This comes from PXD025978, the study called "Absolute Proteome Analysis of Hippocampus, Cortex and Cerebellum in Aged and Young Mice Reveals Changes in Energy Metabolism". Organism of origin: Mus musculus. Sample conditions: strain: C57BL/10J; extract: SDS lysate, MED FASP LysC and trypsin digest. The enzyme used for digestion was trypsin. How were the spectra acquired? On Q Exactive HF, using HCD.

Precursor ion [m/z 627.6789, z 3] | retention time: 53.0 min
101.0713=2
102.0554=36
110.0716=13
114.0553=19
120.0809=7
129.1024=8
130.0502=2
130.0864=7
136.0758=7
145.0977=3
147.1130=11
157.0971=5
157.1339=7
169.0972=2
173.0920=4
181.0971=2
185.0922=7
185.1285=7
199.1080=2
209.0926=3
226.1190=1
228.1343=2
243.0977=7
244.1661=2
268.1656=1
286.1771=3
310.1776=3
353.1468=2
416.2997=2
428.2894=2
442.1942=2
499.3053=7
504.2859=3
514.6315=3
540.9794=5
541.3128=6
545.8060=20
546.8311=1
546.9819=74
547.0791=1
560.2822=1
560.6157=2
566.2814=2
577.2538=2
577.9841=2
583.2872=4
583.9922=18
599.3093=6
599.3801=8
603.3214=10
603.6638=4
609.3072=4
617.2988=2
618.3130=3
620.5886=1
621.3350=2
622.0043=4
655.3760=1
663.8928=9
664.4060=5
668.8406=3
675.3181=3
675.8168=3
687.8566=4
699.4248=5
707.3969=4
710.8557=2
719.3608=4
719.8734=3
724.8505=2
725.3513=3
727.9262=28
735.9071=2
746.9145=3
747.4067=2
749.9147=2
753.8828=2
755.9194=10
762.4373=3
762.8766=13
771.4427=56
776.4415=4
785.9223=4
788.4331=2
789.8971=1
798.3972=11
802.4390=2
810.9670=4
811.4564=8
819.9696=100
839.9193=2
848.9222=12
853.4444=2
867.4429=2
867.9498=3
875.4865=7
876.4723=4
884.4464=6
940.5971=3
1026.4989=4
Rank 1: (ac)-AEPSGAETRPQIRVTVK (prob. 0.99)
Modified residues: acetylation on the N-terminus
Formula: C80H137N25O27
From protein: Ubiquilin-4 (Ubqln4, Q99NB8)
Protein positions: 2-18
Precursor neutral mass: 1880.015 Da
Order not shown by the fragments: G5-A6, T8-R9, P10-V16
Annotated peaks: 101.0713: Imm-Q, 102.0554: Imm-E, 114.0553: b1+, 129.1024: y1-H2O+, 130.0864: y1-NH3+, 147.1130: y1+, 243.0977: b2+, 428.2894: y4-H2O+, 442.1942: int(PSGAE), 514.6315: y14+++, 546.9819: y15+++, 599.3801: y10++, 622.0043: parent-NH3+++, 663.8928: y11++, 727.9262: y13++, 762.4373: y14-H2O++, 771.4427: y14++, 810.9670: y15-H2O++, 811.4564: y15-NH3++, 819.9696: y15++, 875.4865: y16-H2O++, 940.5971: y8+